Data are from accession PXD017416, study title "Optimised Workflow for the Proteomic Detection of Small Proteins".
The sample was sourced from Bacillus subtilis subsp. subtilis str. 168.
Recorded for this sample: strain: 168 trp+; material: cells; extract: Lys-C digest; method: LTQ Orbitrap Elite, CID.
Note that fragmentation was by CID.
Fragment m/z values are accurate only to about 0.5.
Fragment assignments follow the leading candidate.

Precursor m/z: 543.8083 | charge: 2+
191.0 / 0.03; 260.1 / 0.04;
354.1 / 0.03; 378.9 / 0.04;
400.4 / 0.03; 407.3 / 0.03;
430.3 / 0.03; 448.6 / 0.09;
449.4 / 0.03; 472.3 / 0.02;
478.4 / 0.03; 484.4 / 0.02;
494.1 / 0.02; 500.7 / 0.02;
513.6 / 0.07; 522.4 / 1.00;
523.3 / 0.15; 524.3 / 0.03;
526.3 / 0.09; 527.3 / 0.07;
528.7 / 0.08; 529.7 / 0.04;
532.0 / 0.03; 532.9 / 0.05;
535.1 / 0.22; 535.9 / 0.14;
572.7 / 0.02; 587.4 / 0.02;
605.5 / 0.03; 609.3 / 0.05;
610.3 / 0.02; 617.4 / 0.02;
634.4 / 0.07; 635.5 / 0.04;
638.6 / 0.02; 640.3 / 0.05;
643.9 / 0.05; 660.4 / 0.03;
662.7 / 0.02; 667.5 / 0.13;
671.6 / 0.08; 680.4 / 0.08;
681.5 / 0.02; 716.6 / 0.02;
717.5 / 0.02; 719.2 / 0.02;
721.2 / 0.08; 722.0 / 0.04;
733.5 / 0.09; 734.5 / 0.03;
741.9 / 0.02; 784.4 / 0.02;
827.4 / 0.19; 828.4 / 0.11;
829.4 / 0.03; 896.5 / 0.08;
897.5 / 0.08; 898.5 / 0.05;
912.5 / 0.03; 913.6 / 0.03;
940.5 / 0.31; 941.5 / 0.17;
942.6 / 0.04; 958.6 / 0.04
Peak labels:
260.1 y2 +IK
407.3 y3 +F
634.4 y5 +RA
733.5 y6 +V
896.5 y7 +Y
448.6 y7^2+
191.0 b1 +(carb)-F
354.1 b2 +Y
609.3 b4 +VR
680.4 b5 +A
827.4 b6 +F
940.5 b7 +I
617.4 y5-NH3
912.5 a7
535.1 precursor-H2O^2+
610.3 b4 M+1
681.5 b5 M+1
734.5 y6 M+1
828.4 b6 M+1
941.5 b7 M+1
Top candidate: (carb)-FYVRAFIK
Estimated probability: 0.85
Modifications: carbamylation on the N-terminus
Formula: C54H79N13O11
Mass error: -0.1 ppm
Cleavages seen: 7 of 7
Measured neutral mass: 1085.602 Da
Order taken from the database: none